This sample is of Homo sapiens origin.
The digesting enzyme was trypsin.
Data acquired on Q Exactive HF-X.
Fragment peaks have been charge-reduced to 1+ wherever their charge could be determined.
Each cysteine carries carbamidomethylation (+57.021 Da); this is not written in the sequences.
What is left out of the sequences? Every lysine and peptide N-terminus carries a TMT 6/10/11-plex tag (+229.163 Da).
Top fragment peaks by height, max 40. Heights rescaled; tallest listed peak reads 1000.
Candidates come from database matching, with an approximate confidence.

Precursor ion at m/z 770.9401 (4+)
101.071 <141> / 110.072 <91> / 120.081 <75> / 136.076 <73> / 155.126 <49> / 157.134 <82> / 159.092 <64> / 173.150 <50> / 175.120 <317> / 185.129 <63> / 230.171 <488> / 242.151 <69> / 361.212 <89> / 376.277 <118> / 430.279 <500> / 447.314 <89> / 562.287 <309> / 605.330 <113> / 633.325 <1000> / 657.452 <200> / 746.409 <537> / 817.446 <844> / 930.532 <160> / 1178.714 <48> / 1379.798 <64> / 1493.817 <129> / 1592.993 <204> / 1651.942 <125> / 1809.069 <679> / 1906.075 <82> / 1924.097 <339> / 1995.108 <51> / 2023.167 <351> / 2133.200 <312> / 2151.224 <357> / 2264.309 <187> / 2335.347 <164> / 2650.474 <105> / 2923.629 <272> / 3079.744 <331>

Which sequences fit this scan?
MSNALAIQVDSEGKIKYDAIAR, firm, 99%

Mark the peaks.
633.325 (b4); 817.446 (b6); 1809.069 (y12); 746.409 (b5); 430.279 (y4); 230.171 (intact tag); 2151.224 (y15); 2023.167 (y14); 1924.097 (y13); 175.120 (y1); 2133.200 (y15-H2O); 562.287 (b3); 1592.993 (y10); 2264.309 (y16); 2335.347 (y17); 930.532 (b7); 101.071 (imm Q); 605.330 (a4); 361.212 (b1); 1906.075 (y13-H2O); 157.134 (AL-CO internal); 136.076 (imm Y); 242.151 (IQ internal); 185.129 (AL internal); 1178.714 (y8)

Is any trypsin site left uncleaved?
2 skipped, after K14 and K16.

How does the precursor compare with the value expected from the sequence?
+0.1 ppm, based on a calculated m/z of 770.9400.

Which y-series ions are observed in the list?
y1, y4, y8, y10, y12, y13, y14, y15, y16 and y17.